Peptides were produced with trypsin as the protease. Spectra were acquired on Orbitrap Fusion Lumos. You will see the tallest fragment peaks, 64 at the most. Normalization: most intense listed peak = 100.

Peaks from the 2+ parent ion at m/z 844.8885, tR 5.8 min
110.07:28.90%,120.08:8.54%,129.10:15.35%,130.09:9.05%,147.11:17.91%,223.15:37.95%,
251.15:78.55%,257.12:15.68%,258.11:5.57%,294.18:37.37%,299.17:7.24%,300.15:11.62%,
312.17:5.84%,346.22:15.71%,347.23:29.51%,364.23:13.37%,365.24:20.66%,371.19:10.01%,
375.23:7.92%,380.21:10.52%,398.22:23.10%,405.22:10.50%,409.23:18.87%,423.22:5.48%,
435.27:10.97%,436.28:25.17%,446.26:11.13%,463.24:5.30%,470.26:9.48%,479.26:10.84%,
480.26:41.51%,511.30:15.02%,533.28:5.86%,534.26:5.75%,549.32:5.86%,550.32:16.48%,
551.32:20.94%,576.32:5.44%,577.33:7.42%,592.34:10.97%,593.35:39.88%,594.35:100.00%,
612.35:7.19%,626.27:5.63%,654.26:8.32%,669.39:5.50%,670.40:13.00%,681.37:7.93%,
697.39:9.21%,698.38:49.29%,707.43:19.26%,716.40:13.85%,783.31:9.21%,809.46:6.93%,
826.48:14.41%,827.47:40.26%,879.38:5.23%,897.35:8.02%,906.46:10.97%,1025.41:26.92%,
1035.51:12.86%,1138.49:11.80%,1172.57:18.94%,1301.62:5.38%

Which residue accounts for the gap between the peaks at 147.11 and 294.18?
The step is 147.07; phenylalanine (F) has residue mass 147.07 and matches it.

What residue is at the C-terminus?
The residue is lysine (K).

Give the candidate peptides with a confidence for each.
AANMEHENQIQEFK (99%)

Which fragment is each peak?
{"110.07": "imm. H", "120.08": "imm. F", "129.10": "y1-H2O", "130.09": "y1-NH3", "147.11": "y1", "257.12": "b3", "294.18": "y2", "405.22": "y3-H2O", "423.22": "y3", "534.26": "y4-NH3", "626.27": "a6", "654.26": "b6", "783.31": "b7", "897.35": "b8", "906.46": "y7", "1025.41": "b9", "1035.51": "y8", "1138.49": "b10", "1172.57": "y9", "1301.62": "y10"}

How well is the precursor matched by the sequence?
The m/z should be 844.8885 in theory, so the error is 0.0 ppm.